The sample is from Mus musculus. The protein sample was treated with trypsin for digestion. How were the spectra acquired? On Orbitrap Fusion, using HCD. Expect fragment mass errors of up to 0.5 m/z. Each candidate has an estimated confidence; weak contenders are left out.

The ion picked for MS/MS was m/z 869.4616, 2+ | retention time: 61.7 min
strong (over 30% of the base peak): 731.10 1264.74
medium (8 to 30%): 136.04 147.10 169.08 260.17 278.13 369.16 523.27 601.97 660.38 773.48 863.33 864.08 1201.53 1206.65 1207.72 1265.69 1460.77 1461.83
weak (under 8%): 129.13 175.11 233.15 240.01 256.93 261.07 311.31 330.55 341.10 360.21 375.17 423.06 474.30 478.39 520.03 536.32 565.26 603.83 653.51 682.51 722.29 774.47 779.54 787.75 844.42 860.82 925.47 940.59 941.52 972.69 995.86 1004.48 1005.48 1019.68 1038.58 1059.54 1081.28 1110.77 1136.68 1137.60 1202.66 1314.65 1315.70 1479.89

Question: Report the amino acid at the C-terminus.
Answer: It is lysine (K).

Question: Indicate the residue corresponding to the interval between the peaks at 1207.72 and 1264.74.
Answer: The step is 57.02; glycine (G) has residue mass 57.02 and matches it.

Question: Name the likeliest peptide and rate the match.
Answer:
#1 YNPVGASELRDLYLK [99%]

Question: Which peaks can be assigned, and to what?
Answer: {"129.13": "y1-H2O", "147.10": "y1", "260.17": "y2", "278.13": "b2", "375.17": "b3", "474.30": "b4", "536.32": "y4", "601.97": "b11++", "682.51": "y12++", "731.10": "y13++", "1059.54": "a10", "1136.68": "y9", "1137.60": "y9 isotope", "1207.72": "y10", "1264.74": "y11", "1265.69": "y11 isotope", "1315.70": "b12", "1460.77": "y13", "1461.83": "y13 isotope"}

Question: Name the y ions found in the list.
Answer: y1, y2, y4, y9, y10, y11, y12 and y13.

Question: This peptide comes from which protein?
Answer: AMP deaminase 1 (Ampd1, Q3V1D3), residues 377 to 391 (other genes whose proteins hold it: 1).